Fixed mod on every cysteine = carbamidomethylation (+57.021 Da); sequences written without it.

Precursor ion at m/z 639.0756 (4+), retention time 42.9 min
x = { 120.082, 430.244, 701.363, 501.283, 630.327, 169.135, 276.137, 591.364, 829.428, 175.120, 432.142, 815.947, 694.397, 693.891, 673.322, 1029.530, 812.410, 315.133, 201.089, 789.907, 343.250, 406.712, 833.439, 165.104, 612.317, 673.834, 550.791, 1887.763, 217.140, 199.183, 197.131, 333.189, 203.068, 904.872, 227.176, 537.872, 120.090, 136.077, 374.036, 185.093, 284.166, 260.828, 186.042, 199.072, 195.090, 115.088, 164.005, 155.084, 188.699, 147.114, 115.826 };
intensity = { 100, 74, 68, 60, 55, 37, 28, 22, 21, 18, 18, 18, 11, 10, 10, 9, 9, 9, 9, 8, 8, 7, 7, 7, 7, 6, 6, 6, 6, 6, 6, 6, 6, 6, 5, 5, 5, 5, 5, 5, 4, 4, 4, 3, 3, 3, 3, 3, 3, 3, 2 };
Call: SN[Deamidated]SAPLIHGLSDTSPVFQAEAPSAR (high)
Elemental formula: C110H173N31O39 | Calculated monoisotopic mass: 2552.2507 Da | Precursor error: +8.8 ppm | Taxon: Homo sapiens | Measured neutral mass: 2552.273 Da | Order taken from the database: S1-N2, S3-F17, S23-A24
Marked peaks: F immonium = 120.08 | PV-CO internal = 169.14 | y1+ = 175.12 | SP internal = 185.09 | b2-NH3+ = 186.04 | HG internal = 195.09 | PV internal = 197.13 | LI-CO internal = 199.18 | AE internal = 201.09 | b2+ = 203.07 | LI internal = 227.18 | FQ internal = 276.14 | y3+ = 333.19 | y4+ = 430.24 | y5+ = 501.28 | y6-H2O+ = 612.32 | y6+ = 630.33 | y7+ = 701.36 | y8+ = 829.43

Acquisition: Sample source (organism): Homo sapiens. Proteins were digested with trypsin. Fragmentation method: HCD.